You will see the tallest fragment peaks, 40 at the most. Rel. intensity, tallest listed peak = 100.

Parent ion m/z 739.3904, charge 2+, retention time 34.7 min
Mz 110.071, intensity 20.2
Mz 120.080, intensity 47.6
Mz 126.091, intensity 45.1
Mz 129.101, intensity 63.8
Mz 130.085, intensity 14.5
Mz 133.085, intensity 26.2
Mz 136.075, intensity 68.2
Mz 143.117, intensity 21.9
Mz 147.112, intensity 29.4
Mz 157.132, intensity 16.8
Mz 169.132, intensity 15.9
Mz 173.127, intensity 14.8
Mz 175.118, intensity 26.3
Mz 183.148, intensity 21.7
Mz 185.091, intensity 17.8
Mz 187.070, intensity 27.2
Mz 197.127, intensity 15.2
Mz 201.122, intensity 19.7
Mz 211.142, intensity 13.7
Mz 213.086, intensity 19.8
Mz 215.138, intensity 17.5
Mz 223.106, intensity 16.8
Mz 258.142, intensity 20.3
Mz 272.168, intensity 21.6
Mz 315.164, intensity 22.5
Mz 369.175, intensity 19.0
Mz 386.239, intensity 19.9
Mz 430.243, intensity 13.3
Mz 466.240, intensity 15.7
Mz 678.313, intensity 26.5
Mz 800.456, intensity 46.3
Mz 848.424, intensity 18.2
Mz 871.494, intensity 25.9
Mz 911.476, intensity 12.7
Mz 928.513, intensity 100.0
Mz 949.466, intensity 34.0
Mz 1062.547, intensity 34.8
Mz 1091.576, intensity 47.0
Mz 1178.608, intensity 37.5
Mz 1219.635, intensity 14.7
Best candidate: EGLSYGAGSGITLPR (probable)
Mods: none
Elemental formula: C64H104N18O22
Share of listed intensity explained: 51%
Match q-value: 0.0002
Assignments: 136.075 is imm Y | 173.127 is internal LS-CO | 175.118 is y1 | 183.148 is internal LP-CO | 187.070 is b2 | 197.127 is internal IT-H2O | 201.122 is internal LS | 211.142 is internal LP | 215.138 is internal IT | 258.142 is internal GLS | 272.168 is y2 | 315.164 is internal GSGI | 369.175 is b4-H2O | 800.456 is y8 | 871.494 is y9 | 928.513 is y10 | 1091.576 is y11 | 1178.608 is y12

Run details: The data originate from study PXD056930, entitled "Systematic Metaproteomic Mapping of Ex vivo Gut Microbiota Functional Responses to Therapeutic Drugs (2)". Sample conditions: organism: human gut metagenome; material: feces (ex vivo cultured gut microbiota). Proteins were proteolysed with trypsin. MS2 spectra: HCD, acquired on Orbitrap Exploris 480.